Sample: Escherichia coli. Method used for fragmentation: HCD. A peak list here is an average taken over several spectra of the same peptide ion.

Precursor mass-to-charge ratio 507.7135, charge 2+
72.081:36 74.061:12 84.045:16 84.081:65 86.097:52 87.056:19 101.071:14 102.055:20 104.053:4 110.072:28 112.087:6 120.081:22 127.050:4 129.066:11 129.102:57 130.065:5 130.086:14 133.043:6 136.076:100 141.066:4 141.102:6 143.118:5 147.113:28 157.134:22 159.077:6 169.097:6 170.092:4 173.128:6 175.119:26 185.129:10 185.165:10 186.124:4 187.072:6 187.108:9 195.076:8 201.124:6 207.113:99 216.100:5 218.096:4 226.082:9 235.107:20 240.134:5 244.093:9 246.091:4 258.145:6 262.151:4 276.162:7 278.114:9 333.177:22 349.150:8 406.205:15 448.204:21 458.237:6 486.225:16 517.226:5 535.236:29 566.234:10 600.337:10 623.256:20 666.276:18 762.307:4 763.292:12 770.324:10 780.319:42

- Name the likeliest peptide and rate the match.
  AYNMSN(+0.98)GEK
ID confidence: firm, 99%
Other candidates: n/a

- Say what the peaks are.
  147.11 (y1), 333.18 (y3), 448.20 (y4), 535.24 (y5), 666.28 (y6), 780.32 (y7), 235.11 (b2), 349.15 (b3), 129.10 (y1-H2O), 130.09 (y1-NH3), 258.15 (y2-H2O), 517.23 (y5-H2O), 762.31 (y7-H2O), 763.29 (y7-NH3), 207.11 (a2), 159.08 (internal-GE-CO), 187.07 (internal-GE), 218.10 (internal-NM-CO), 246.09 (internal-NM), 278.11 (internal-YN), 84.05 (E-H2O immonium), 84.08 (K-NH3 immonium), 87.06 (N immonium), 102.06 (E immonium), 104.05 (M immonium), 136.08 (Y immonium)

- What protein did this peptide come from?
  Quinoprotein glucose dehydrogenase (gcd, P15877), residues 735 to 743.

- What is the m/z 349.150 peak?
  Identity of m/z 349.150: b3 - the first 3 residues (AYN), charge 1+.